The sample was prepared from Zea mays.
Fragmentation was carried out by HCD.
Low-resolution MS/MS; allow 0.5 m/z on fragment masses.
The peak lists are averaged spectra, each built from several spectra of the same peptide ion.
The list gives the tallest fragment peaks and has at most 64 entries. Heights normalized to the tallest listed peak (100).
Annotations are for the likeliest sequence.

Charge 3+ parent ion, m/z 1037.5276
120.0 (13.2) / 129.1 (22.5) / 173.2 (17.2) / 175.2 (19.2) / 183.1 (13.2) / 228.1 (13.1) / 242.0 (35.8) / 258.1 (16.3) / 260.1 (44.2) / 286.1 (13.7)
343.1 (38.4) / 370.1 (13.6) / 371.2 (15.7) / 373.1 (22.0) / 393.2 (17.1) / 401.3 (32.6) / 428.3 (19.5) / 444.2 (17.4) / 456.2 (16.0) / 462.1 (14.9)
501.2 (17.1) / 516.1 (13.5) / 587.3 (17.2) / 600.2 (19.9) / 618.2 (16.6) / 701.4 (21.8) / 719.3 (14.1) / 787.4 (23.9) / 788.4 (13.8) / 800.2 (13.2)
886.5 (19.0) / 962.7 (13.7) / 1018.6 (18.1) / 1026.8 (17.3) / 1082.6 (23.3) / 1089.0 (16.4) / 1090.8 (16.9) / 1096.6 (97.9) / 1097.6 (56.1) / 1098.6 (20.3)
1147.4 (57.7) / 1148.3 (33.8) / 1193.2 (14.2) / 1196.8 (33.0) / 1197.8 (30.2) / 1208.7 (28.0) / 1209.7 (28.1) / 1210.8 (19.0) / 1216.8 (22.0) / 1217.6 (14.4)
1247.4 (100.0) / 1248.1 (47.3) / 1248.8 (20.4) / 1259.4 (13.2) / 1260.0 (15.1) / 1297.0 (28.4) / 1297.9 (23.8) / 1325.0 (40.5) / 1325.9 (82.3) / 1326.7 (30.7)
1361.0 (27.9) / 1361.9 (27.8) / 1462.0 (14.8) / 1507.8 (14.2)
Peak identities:
- y1, 175.2
- y3, 401.3
- y4, 516.1
- y5, 587.3
- y7, 787.4
- y8, 886.5
- y10, 1096.6
- y11, 1209.7
- y13, 1462.0
- y17²⁺, 962.7
- y18²⁺, 1026.8
- y19²⁺, 1090.8
- y20²⁺, 1147.4
- y21²⁺, 1196.8
- y22²⁺, 1247.4
- y23²⁺, 1297.0
- y24²⁺, 1325.0
- y25²⁺, 1361.0
- b2, 173.2
- b3, 260.1
- b5, 462.1
- b7, 618.2
- b8, 719.3
- b3-H2O, 242.0
- b4-H2O, 373.1
- b6-H2O, 501.2
- b7-H2O, 600.2
- b5-H2O or y8²⁺, 444.2
- y7+i, 788.4
- y10+i, 1097.6
- y11+i, 1210.8
ID: DGSMAGVTVLQQMAMEHDIPIVSIADLIR (confidence 99%)
Mods: none | Molecular formula: C133H224N36O43S3 | Monoisotopic mass: 3109.5610 Da | Order not shown by the fragments: D1-G2, M13-E16, H17-D18, P20-I21, S23-I24